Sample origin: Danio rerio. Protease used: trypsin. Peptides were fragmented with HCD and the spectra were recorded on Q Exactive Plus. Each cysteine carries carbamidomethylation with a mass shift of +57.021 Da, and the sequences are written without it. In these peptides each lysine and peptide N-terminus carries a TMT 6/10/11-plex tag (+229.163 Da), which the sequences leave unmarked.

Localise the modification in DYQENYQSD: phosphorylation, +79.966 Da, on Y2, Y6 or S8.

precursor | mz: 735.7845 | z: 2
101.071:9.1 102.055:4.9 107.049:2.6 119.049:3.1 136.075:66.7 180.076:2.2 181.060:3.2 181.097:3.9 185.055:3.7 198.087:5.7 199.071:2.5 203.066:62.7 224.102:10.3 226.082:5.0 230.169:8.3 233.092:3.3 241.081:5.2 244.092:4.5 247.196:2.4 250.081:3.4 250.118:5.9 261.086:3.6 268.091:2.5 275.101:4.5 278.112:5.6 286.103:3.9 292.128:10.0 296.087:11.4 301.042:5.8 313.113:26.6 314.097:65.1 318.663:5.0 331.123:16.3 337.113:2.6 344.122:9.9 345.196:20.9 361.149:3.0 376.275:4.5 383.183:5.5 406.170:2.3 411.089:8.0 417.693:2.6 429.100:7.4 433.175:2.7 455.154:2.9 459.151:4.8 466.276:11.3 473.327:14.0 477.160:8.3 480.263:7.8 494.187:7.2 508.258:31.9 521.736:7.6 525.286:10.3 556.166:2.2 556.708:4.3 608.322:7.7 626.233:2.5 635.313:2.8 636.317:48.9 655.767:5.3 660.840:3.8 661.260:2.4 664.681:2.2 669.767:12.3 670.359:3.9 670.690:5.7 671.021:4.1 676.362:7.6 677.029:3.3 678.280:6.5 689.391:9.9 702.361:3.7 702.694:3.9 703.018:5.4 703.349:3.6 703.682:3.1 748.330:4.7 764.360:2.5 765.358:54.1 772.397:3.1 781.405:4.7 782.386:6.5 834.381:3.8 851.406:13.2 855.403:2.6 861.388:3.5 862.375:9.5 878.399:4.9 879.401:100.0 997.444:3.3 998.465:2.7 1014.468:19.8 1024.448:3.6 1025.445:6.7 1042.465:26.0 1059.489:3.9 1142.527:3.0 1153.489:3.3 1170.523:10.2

Ion evidence (y3 at 429.100, b6 at 1042.465 and b7 at 1170.523) fits S8, not Y6. The site that agrees with b3 at 636.317, b4 at 765.358 and b5 at 879.401 is S8 and not Y2. DYQENYQS[Phospho]D, modified at S8.

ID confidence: 0.99
Fragment annotation: 101.071: imm Q, 102.055: imm E, 136.075: imm Y, 203.066: y2-H3PO4, 226.082: EN-H2O internal, 230.169: intact tag, 244.092: EN internal, 250.118: NY-CO internal, 278.112: NY internal, 292.128: YQ internal, 301.042: y2, 331.123: y3-H3PO4, 345.196: b1, 406.170: NYQ internal, 411.089: y3-H2O, 429.100: y3, 480.263: a2, 494.187: y4-H3PO4, 508.258: b2, 608.322: a3, 636.317: b3, 748.330: b4-NH3, 765.358: b4, 851.406: a5, 861.388: b5-H2O, 862.375: b5-NH3, 879.401: b5, 1014.468: a6, 1024.448: b6-H2O, 1025.445: b6-NH3, 1042.465: b6, 1142.527: a7, 1153.489: b7-NH3, 1170.523: b7